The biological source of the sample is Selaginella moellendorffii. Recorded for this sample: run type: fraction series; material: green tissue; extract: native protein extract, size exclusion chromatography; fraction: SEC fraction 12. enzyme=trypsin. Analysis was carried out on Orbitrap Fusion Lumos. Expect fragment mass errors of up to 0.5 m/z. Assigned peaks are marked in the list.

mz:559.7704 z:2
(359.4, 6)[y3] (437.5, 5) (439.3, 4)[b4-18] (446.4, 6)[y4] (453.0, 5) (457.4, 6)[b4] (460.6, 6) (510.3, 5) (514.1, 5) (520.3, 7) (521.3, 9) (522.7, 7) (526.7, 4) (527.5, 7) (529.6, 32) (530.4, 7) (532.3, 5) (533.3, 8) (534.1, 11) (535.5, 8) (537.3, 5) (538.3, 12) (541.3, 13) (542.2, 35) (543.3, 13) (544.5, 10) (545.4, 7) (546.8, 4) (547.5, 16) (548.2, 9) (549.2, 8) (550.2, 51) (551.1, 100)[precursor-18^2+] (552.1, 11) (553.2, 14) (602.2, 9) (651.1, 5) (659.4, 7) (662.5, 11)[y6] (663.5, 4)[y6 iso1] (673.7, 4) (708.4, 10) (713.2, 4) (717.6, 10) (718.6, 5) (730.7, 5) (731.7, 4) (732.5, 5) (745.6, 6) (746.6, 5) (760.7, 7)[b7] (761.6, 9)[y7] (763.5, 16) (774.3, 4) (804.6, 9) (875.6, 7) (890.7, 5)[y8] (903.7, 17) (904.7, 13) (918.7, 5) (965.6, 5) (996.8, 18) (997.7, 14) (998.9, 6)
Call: DLEVSESSPR
Posterior probability: 98%
Modifications: none | Elemental formula: C45H75N13O20 | Calculated mass: 1117.5251 Da | Measured neutral mass: 1117.526 Da